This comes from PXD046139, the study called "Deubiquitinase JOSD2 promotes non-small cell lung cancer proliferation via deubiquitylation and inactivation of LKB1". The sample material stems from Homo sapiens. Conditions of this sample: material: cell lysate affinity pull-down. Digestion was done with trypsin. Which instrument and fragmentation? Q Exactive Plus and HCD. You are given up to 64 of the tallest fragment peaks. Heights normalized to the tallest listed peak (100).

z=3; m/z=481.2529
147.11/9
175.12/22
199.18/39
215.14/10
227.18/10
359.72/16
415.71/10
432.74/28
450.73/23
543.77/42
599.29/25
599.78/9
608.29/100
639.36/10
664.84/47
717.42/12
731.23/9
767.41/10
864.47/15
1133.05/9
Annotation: 175.12 [y1]; 450.73 [y7²⁺]; 543.77 [y8²⁺]; 608.29 [y9²⁺]; 664.84 [y10²⁺]; 227.18 [b2]; 639.36 [b5]; 599.29 [y9-H2O²⁺]; 599.78 [y9-NH3²⁺]; 199.18 [a2]
Likeliest peptide: LLEWPDRELDR
Assignment confidence: high
Formula: C64H100N18O20; Theoretical neutral mass: 1440.7361 Da; Explained intensity: 72%; Backbone bonds with an ion: 6 of 10; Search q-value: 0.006; Taxon: Homo sapiens; Precursor neutral mass: 1440.737 Da; Order not fixed by the main ion series: D6-D10